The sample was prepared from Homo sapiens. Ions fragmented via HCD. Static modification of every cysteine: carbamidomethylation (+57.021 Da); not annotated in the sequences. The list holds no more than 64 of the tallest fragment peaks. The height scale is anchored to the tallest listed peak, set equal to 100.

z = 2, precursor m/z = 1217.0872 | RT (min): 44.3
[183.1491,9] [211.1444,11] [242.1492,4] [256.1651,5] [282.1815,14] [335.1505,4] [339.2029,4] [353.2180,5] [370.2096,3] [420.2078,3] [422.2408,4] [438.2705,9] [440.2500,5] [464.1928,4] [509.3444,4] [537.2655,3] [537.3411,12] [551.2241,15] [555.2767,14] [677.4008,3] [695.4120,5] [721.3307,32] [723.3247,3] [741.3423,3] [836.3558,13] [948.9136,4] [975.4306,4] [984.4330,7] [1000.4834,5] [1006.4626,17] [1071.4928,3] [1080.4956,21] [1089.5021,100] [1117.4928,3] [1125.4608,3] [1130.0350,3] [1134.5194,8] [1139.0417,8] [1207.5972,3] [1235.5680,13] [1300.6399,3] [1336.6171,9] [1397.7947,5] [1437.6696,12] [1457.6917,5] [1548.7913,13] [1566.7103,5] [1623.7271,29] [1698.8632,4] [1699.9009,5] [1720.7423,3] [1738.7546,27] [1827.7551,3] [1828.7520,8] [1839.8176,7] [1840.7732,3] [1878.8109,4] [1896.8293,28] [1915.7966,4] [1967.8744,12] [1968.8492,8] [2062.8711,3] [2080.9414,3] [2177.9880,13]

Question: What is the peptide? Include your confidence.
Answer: GVVPLAGTDGETTTQGLDGLSERC
Confidence in the match: confident

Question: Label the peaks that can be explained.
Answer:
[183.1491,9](PL-28 internal) [211.1444,11](PL internal) [242.1492,4](LAG internal) [256.1651,5](b3) [282.1815,14](PLA internal) [335.1505,4](y2) [339.2029,4](PLAG internal) [353.2180,5](b4) [370.2096,3](n/a) [420.2078,3](n/a) [422.2408,4](n/a) [438.2705,9](n/a) [440.2500,5](PLAGT internal) [464.1928,4](y3) [509.3444,4](a6) [537.2655,3](n/a) [537.3411,12](b6) [551.2241,15](y4) [555.2767,14](PLAGTD internal) [677.4008,3](b8-18) [695.4120,5](b8) [721.3307,32](y6) [723.3247,3](n/a) [741.3423,3](n/a) [836.3558,13](y7) [948.9136,4](y18^2) [975.4306,4](y19-18^2) [984.4330,7](y19^2) [1000.4834,5](n/a) [1006.4626,17](y9) [1071.4928,3](n/a) [1080.4956,21](y21-18^2) [1089.5021,100](y21^2) [1117.4928,3](y10-17) [1125.4608,3](n/a) [1130.0350,3](y22-18^2) [1134.5194,8](y10) [1139.0417,8](y22^2) [1207.5972,3](n/a) [1235.5680,13](y11) [1300.6399,3](n/a) [1336.6171,9](y12) [1397.7947,5](n/a) [1437.6696,12](y13) [1457.6917,5](n/a) [1548.7913,13](n/a) [1566.7103,5](y14) [1623.7271,29](y15) [1698.8632,4](n/a) [1699.9009,5](n/a) [1720.7423,3](y16-18) [1738.7546,27](y16) [1827.7551,3](n/a) [1828.7520,8](n/a) [1839.8176,7](y17) [1840.7732,3](n/a) [1878.8109,4](y18-18) [1896.8293,28](y18) [1915.7966,4](n/a) [1967.8744,12](y19) [1968.8492,8](n/a) [2062.8711,3](n/a) [2080.9414,3](y20) [2177.9880,13](y21)

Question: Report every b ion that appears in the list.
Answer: b3, b4, b6 and b8.

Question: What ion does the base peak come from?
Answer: Ion: y21^2. m/z: 1089.5021. Corresponds to the last 21 residues (PLAGTDGETTTQGLDGLSERC), charge 2+.

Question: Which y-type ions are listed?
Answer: y2, y3, y4, y6, y7, y9, y10, y11, y12, y13, y14, y15, y16, y17, y18, y19, y20, y21 and y22.

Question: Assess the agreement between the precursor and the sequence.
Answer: With a calculated m/z of 1217.0817, the error comes to +4.5 ppm.